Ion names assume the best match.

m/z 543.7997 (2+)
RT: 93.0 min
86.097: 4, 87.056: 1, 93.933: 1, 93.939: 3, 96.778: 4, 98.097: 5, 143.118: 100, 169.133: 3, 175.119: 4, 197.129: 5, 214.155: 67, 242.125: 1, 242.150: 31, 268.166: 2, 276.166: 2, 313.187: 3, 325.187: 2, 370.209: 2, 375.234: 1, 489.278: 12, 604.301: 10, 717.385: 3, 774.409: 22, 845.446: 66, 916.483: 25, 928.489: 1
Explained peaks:
mz,ion
86.097,imm L/I
87.056,imm N
143.118,a1
175.119,y1
214.155,a2
242.150,b2
276.166,y2
313.187,b3
370.209,b4
375.234,y3
489.278,y4
604.301,y5
717.385,y6
774.409,y7
845.446,y8
916.483,y9
Leading candidate: [Carbamidomethyl]-LAAGLDNVTR
Probability: 85%
Alternative assignments: none in contention
Mods: carbamidomethylation on the N-terminus
Precursor mass error: +1.8 ppm
Matched intensity: 92%
Backbone bonds with an ion: 9 of 9
Measured neutral mass: 1085.585 Da

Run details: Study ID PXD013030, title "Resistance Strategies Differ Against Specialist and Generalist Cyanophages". Sample details: organism: Synechococcus; treatment: cyanophage infection. Protein digestion was performed with trypsin. How were the spectra acquired? On Q Exactive, using HCD.